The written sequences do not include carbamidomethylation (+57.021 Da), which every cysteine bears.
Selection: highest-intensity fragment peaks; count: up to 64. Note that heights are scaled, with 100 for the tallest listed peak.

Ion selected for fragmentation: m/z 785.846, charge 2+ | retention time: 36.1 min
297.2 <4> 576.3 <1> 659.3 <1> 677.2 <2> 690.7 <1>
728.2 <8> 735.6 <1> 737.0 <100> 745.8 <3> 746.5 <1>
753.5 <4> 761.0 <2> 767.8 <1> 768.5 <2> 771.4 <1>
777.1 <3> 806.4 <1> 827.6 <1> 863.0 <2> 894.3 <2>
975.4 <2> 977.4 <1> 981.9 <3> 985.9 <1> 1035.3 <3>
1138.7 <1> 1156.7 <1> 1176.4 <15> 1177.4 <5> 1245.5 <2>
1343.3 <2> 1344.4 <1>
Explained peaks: 677.2 (y6) | 1176.4 (y10) | 894.3 (b7) | 1245.5 (y11-H3PO4) | 297.2 (b3-H3PO4) | 737.0 (precursor-H3PO4^2) | 1177.4 (y10 13C)
What it could be:
  RAS(ph)PLCETSAGWR (fairly high, 90%)
Theoretical neutral mass: 1569.6759 Da
Bond coverage: 2 of 12
Taxon: Mus musculus
Neutral mass: 1569.677 Da

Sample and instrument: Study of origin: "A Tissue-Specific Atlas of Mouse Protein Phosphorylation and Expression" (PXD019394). The sample is from Mus musculus. Sample details: run type: fraction series; material: testis; extract: phosphopeptides, SCX-IMAC enrichment; fraction: 10. The protease used was trypsin. Instrument = LTQ Orbitrap; fragmentation = CID. Fragment tolerance: 0.5 m/z.